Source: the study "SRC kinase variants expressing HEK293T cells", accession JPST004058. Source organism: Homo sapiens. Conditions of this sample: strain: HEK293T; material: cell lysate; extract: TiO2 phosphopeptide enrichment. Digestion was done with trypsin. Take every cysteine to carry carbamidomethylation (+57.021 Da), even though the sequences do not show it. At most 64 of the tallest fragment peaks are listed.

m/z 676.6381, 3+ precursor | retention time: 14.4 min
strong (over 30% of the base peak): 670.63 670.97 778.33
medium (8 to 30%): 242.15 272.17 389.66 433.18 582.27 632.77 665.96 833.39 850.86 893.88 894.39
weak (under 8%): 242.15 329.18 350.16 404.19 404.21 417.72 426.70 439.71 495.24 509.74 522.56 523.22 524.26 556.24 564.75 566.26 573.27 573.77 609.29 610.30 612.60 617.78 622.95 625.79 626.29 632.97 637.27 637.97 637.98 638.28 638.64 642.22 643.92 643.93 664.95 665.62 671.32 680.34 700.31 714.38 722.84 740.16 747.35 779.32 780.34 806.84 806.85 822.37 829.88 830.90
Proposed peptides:
1. QLSSPNHSPSQSPNQS(ph)PR: good
Formula: C79H127N28O33P | Mass error: +3.3 ppm | Backbone bonds with an ion: 7 of 17
Interpreted peaks: 670.97 = precursor-NH3 3+ | 670.63 = precursor-H2O 3+ | 778.33 = y6 | 893.88 = y16 2+ | 389.66 = y6 2+ | 833.39 = b8-H2O | 582.27 = b11 2+ | 433.18 = y7 2+ | 632.77 = y11 2+ | 272.17 = y2 | 806.85 = y14 2+ | 242.15 = b2 | 573.77 = b11-NH3 2+ | 747.35 = b7-NH3 | 625.79 = b12 2+ | 329.18 = b3 | 680.34 = y6-H3PO4 | 829.88 = b16-H3PO4 2+ | 573.27 = b11-H2O 2+ | 509.74 = b10-NH3 2+